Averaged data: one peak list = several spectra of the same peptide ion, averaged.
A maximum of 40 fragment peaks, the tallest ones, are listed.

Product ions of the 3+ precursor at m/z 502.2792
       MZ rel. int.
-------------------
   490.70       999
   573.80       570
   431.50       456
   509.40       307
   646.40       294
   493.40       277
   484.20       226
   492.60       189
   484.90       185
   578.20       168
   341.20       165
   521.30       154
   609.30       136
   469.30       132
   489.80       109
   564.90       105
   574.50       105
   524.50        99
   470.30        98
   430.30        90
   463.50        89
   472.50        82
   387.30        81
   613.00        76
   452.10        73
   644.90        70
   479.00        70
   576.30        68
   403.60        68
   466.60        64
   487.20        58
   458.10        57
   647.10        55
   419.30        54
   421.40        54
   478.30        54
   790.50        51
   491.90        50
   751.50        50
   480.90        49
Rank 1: VNHLSLSTEHVLR (fairly high, 90%)
Elemental formula: C65H109N21O20
Share of listed intensity explained: 24%
Bond coverage: 8 of 12
Taxon: Schizosaccharomyces pombe
Fragment annotation:
ion	m/z
y3+	387.30
y7++	421.40
y11+++	431.50
y9++	521.30
y4+	524.50
y10++	578.20
b11++	609.30
y11++ or b6-H2O+	646.40
b7+	751.50

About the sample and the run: Sample species: Schizosaccharomyces pombe. Fragmentation | CID. Expect fragment mass errors of up to 0.5 m/z.